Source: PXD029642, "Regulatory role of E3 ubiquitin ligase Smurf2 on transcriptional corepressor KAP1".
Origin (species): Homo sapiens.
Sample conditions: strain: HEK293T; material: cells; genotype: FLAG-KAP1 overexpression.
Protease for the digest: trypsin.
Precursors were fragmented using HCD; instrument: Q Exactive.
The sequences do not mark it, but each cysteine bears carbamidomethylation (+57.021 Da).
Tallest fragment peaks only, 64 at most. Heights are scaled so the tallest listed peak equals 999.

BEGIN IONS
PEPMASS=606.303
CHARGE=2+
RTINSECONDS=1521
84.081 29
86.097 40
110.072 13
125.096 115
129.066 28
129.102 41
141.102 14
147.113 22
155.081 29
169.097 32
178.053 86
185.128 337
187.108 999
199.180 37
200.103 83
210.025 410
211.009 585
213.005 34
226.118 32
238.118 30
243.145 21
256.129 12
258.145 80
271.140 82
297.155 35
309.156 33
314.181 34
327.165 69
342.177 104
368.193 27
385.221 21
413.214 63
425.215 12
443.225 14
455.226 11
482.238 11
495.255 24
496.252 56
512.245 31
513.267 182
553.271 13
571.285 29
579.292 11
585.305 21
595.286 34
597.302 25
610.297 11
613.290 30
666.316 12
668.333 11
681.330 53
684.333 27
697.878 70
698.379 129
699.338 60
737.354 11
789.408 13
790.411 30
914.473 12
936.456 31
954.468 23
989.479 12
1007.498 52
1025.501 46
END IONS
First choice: GAAAAATGQPGTAPA 99%
Mods: none; Formula: C50H82N16O19; Matched intensity: 49%; Bonds covered: 9 of 14; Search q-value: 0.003; Protein match: Transcription intermediary factor 1-beta (TRIM28, Q13263); Location: 525-539; Organism: Homo sapiens; Neutral mass: 1210.591 Da; Cleavage: one end was not made by the enzyme; Order not shown by the fragments: G1-A2, T7-G8, P10-T12, P14-A15
Assigned peaks:
b(2)+	129.066
internal-PG	155.081
y(2)-H2O+	169.097
y(2)+	187.108
b(3)+	200.103
internal-QP	226.118
internal-PGT-H2O	238.118
a(4)+	243.145
internal-PGT	256.129
y(3)+	258.145
b(4)+	271.140
a(5)+	314.181
internal-PGTA	327.165
b(5)+	342.177
a(6)+	385.221
b(6)+	413.214
y(6)-H2O+	495.255
b(7)-H2O+	496.252
y(6)+	513.267
b(8)-H2O+	553.271
b(8)+	571.285
p-H2O++	597.302
b(9)-H2O+	681.330
b(9)+	699.338
b(12)-H2O+	936.456
b(12)+	954.468
b(13)-H2O+	1007.498
b(13)+	1025.501